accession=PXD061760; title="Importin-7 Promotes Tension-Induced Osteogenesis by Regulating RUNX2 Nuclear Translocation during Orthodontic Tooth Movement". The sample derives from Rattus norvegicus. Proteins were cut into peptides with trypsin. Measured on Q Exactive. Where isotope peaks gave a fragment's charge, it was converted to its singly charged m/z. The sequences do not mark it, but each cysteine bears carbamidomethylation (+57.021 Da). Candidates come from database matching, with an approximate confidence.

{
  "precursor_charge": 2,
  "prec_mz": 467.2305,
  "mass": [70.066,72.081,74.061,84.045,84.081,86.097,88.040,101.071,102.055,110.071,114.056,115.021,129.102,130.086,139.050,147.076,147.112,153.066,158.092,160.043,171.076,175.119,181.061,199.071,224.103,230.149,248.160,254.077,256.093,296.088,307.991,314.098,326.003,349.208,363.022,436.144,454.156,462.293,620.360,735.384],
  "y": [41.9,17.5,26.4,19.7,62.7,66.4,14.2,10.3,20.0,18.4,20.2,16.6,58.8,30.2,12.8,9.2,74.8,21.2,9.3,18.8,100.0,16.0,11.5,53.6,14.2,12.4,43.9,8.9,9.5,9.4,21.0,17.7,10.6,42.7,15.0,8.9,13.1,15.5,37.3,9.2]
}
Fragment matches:
mz,ion
147.112,y(1) +K
248.160,y(2) +T
349.208,y(3) +T
462.293,y(4) +I
620.360,y(6) +GT
735.384,y(7) +D
199.071,b(2) +[Delta:H(2)C(2)]-DG
314.098,b(3) +D
129.102,y(1)-H2O
130.086,y(1)-NH3
230.149,y(2)-H2O
181.061,b(2)-H2O
296.088,b(3)-H2O
454.156,b(5)-H2O
114.056,a(1)
171.076,a(2)
74.061,Imm-T
84.081,Imm-K-NH3
86.097,Imm-L/I
88.040,Imm-D
ID: [Delta:H(2)C(2)]-DGDGTITTK [85%]
Mods: an acetaldehyde adduct on the N-terminus | Theoretical neutral mass: 932.4451 Da | Explained intensity: 69% | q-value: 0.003